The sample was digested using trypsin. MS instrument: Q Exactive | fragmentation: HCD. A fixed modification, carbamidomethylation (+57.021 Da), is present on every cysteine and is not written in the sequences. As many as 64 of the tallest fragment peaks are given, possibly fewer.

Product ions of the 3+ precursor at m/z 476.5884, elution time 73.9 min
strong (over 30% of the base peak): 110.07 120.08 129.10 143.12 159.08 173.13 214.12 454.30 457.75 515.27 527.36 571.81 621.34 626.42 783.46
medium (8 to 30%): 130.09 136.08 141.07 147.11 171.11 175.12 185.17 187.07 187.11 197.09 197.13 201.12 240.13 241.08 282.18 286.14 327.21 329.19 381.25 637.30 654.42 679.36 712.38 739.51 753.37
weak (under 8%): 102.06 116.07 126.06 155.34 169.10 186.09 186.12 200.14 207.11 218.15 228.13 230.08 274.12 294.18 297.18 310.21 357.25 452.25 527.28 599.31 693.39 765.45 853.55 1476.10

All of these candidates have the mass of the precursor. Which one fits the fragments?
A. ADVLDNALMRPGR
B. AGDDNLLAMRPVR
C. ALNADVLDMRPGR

The answer is A. Series b and y, matched ions: 8 for A, 2 for B and 2 for C.

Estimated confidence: high
Labelled peaks: 175.12 = y1 +R; 329.19 = y3 +PG; 457.75 = y8 2+; 515.27 = y9 2+ +D; 571.81 = y10 2+ +L; 621.34 = y11 2+ +V; 187.07 = b2 +AD; 286.14 = b3 +V; 599.31 = y5-NH3; 712.38 = y6-NH3; 159.08 = a2